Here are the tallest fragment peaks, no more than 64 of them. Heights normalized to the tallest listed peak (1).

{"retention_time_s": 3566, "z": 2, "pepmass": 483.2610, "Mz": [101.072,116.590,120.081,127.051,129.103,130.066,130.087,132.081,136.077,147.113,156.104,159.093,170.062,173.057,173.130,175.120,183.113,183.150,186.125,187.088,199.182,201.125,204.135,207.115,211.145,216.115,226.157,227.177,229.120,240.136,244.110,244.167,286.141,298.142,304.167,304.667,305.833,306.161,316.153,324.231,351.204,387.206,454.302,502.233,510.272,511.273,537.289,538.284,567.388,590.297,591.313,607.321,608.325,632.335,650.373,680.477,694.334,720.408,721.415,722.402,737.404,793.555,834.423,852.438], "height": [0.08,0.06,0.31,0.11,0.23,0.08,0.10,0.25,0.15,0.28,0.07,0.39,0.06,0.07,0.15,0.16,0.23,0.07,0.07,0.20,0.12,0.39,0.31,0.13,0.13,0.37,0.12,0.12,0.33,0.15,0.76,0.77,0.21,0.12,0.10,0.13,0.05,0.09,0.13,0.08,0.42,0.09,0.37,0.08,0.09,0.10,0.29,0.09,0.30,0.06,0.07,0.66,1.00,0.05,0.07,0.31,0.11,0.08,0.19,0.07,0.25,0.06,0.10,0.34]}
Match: LDSLWFGK
Estimated probability: 99%
Chemical formula: C47H68N10O12
Calculated mass: 964.5018 Da
Precursor mass error: +5.8 ppm
Explained intensity: 33%
Bonds covered: 7 of 7
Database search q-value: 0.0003
Protein's organism: Saccharomyces cerevisiae
Residues the ladder does not order: none
Annotation:
mz,ion
120.08,imm(F)
129.10,y1-H2O
130.09,y1-NH3
147.11,y1
159.09,imm(W)
186.13,y2-H2O
201.13,a2
204.14,y2
229.12,b2
298.14,b3-H2O
316.15,b3
351.20,y3
387.21,int SLW
502.23,int DSLW
537.29,y4
650.37,y5
737.40,y6
834.42,y7-H2O
852.44,y7
Apparently also in the isolation window: GDLLLPLPK, charge 2, m/z 483.31; its peaks: b2 173.06, y2 244.17, b3 286.14, y4 454.30, y5 567.39, y6 680.48

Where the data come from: Organism(s): Saccharomyces cerevisiae. Sample conditions: material: mitochondria; genotype: fmp40 deletion; method: Orbitrap Exploris 480, DDA positive mode. enzyme=trypsin. Precursor fragmentation: HCD.